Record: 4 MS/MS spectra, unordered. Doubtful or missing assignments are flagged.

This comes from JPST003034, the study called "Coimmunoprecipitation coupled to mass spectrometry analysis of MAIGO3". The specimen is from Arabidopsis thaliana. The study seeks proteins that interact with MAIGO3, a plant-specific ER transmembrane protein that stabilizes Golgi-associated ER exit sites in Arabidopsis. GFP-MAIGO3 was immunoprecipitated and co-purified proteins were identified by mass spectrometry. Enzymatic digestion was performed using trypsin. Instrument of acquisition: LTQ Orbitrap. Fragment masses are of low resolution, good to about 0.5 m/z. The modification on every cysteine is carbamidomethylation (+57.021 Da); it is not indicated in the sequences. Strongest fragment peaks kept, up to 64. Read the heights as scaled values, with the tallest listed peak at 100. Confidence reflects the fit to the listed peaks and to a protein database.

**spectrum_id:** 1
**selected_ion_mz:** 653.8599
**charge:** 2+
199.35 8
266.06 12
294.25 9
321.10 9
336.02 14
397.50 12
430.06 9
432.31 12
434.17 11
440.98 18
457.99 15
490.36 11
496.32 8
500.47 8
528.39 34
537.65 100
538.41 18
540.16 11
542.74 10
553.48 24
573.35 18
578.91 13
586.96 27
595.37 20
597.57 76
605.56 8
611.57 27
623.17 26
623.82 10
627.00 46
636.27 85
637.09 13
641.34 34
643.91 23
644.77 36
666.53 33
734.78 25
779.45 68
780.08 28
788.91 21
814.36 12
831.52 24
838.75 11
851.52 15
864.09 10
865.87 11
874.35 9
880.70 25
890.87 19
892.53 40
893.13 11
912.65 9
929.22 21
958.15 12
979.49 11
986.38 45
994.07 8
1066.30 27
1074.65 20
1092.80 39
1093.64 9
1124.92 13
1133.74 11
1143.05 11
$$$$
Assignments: 321.10 (y3), 666.53 (y6), 779.45 (y7), 892.53 (y8), 1092.80 (y10), 597.57 (y11++), 528.39 (b5), 641.34 (b6), 986.38 (b9), 432.31 (y4-H2O), 1074.65 (y10-H2O), 500.47 (a5), 644.77 (precursor-H2O++), 1093.64 (y10 isotope)
What it could be:
1. ITSLLLESESSK (high, 99%)

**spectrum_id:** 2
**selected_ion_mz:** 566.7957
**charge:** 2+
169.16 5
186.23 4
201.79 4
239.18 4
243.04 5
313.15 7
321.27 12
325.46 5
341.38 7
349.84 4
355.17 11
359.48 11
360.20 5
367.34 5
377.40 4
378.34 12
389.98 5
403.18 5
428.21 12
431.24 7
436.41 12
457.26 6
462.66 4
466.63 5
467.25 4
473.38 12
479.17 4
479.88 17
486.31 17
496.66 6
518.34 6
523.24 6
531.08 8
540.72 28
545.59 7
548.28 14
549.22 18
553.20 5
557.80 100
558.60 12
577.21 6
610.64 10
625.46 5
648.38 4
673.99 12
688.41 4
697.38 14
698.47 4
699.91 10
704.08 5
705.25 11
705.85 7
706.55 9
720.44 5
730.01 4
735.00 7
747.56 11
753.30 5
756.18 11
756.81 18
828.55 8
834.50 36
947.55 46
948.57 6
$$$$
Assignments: 377.40 (y3), 577.21 (y5), 705.25 (y6), 834.50 (y7), 947.55 (y8), 186.23 (b2), 428.21 (b4), 756.18 (b7), 360.20 (y3-NH3), 473.38 (y4-NH3), 688.41 (y6-NH3), 169.16 (b2-NH3), 557.80 (precursor-H2O++), 948.57 (y8 isotope)
What it could be:
1. GQLEQSLTEK (low, 60%)
2. anything else (low, 40%)

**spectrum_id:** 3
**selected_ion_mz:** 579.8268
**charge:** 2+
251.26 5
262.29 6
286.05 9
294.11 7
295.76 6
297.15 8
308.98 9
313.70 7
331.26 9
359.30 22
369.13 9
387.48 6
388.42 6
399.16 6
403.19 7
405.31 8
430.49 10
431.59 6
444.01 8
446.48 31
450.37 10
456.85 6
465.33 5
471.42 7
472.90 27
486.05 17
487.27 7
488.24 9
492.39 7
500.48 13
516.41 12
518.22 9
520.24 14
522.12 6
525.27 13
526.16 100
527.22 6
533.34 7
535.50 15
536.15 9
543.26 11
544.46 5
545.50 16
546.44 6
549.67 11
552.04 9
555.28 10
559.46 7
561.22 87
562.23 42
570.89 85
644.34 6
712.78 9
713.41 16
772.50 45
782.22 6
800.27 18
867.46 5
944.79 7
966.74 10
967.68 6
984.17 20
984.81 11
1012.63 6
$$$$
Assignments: 262.29 (y2), 359.30 (y3), 446.48 (y4), 545.50 (y5), 399.16 (b3), 713.41 (b6), 1012.63 (b9), 570.89 (precursor-H2O++), 546.44 (y5 isotope)
What it could be:
1. LRESKVSPDK (fairly high, 90%)

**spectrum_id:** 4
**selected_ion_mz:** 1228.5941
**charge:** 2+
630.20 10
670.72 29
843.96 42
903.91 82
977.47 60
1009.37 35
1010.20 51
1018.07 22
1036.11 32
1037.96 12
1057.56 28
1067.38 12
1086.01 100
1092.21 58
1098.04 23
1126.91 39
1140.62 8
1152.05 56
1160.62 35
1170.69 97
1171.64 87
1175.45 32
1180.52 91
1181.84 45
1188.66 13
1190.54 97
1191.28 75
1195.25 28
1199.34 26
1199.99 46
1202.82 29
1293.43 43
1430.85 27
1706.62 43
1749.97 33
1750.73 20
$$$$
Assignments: -
What it could be: unidentified